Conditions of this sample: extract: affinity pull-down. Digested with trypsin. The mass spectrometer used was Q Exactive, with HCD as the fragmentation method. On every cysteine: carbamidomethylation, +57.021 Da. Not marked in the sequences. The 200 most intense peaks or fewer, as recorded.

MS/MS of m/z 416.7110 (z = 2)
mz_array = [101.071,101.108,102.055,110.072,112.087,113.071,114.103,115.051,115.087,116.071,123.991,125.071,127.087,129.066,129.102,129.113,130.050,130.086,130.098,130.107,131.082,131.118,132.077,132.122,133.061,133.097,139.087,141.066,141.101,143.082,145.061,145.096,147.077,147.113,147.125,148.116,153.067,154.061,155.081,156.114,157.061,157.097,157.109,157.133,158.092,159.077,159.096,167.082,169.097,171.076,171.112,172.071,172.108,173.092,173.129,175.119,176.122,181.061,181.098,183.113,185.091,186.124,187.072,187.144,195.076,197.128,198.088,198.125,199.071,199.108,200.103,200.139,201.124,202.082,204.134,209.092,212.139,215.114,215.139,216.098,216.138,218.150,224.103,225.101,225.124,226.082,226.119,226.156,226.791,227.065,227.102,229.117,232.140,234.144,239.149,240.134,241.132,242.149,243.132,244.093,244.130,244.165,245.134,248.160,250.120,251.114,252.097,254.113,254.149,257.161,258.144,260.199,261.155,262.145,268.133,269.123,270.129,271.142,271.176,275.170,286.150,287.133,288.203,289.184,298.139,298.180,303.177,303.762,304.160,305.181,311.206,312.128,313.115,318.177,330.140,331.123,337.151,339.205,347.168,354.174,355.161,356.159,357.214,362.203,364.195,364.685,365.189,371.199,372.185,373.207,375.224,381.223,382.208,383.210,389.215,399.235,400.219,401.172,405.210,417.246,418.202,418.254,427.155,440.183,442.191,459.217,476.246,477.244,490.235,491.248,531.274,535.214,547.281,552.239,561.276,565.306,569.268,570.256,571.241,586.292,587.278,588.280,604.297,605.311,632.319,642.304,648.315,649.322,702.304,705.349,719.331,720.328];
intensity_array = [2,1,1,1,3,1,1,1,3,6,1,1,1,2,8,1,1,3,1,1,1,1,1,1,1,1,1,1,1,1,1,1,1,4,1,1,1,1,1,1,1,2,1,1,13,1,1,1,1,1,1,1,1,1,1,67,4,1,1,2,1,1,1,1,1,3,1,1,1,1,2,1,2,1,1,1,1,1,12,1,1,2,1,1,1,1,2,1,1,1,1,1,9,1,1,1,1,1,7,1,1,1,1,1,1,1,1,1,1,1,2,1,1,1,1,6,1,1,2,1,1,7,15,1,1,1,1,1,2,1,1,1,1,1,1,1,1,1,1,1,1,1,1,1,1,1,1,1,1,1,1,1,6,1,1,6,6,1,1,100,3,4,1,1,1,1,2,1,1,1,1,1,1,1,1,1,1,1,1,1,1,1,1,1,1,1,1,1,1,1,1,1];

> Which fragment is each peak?
  147.113 y1
  275.170 y2
  389.215 y3
  476.246 y4
  604.297 y5
  719.331 y6
  229.117 b2
  129.102 y1-H2O
  130.086 y1-NH3
  257.161 y2-H2O
  258.144 y2-NH3
  372.185 y3-NH3
  459.217 y4-NH3
  586.292 y5-H2O
  587.278 y5-NH3
  702.304 y6-NH3
  201.124 a2
  101.071 immonium Q
  101.108 immonium K
  148.116 y1 isotope
  588.280 y5-NH3 isotope
  720.328 y6 isotope

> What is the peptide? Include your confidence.
1. LDQSNQK (90%)
2. TANIEER (5%)
The fragments do not clearly separate these candidates.

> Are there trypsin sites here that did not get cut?
Zero.

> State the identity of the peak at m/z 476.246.
The signal at m/z 476.246 is annotated y4: the last 4 residues (SNQK), charge 1+.

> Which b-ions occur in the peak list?
b2.